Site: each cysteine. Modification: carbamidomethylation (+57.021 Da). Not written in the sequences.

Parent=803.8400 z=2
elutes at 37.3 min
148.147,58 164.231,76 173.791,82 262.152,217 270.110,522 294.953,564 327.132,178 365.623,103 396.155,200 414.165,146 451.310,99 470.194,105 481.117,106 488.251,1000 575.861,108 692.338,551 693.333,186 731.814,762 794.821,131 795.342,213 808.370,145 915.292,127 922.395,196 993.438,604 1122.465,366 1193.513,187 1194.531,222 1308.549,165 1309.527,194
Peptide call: SGPGDAEADDGFPESR (0.99)
Modifications: none | Formula: C65H95N19O29 | Precursor mass error: +6.9 ppm | Bond coverage: 9 of 15 | Order not fixed by the main ion series: S1-G2, P3-G4, G11-F12, P13-E14, S15-R16
Matched peaks: 262.152: y2; 270.110: internal-PGD; 327.132: internal-GPGD; 396.155: b5-H2O; 414.165: b5; 470.194: internal-PGDAE; 488.251: y4; 692.338: y6; 731.814: y14 2+; 794.821: prec-H2O 2+; 922.395: y8; 993.438: y9; 1122.465: y10; 1193.513: y11; 1308.549: y12

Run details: The sample comes from Homo sapiens. Tandem mass spectra were obtained by HCD.